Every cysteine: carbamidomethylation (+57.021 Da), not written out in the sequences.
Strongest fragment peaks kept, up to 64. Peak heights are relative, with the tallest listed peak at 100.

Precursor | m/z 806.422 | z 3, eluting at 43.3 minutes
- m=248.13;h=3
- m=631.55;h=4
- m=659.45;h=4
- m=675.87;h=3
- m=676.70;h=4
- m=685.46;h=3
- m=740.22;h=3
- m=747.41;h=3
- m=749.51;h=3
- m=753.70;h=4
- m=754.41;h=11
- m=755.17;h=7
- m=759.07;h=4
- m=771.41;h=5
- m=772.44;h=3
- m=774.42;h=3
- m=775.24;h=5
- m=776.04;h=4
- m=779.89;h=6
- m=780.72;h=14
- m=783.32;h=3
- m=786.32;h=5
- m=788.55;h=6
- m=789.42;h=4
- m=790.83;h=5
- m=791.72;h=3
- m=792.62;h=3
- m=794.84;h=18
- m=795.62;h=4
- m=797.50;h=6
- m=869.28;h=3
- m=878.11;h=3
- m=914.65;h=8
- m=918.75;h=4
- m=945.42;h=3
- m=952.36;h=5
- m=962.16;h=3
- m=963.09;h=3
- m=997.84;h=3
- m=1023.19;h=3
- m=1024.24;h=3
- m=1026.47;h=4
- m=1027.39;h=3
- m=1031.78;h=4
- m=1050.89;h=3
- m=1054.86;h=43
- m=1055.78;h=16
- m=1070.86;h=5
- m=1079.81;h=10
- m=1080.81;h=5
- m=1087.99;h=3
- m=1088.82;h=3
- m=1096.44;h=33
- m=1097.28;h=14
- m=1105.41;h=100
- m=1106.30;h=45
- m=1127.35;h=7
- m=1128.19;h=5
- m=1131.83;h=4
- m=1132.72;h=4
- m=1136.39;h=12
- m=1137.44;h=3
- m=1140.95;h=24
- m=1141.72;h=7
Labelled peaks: 1031.78 (y8); 962.16 (y16++); 1054.86 (y19++); 1105.41 (y20++); 1140.95 (y21++); 869.28 (b9); 1023.19 (b19++); 1079.81 (b20++); 1136.39 (b21++); 1096.44 (y20-H2O++ or y20-NH3++)
Peptide call: HATGGAQFVSAEETLNQFRLIK, probability 99%
Modifications: none
Elemental formula: C107H169N31O33
Calculated mass: 2416.2499 Da
Matched intensity: 43%
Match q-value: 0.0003
Taxon: Bacillus subtilis
Observed mass: 2416.244 Da
Order not shown by the fragments: G4-A6, Q7-V9, S10-T14, L15-R19

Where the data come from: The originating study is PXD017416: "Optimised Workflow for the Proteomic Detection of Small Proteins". Sampled organism(s): Bacillus subtilis subsp. subtilis str. 168. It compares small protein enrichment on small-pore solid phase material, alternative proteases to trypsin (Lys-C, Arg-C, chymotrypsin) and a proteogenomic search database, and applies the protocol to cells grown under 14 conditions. The protease here was trypsin. The technique used to fragment the peptides was CID. Expect fragment mass errors of up to 0.5 m/z.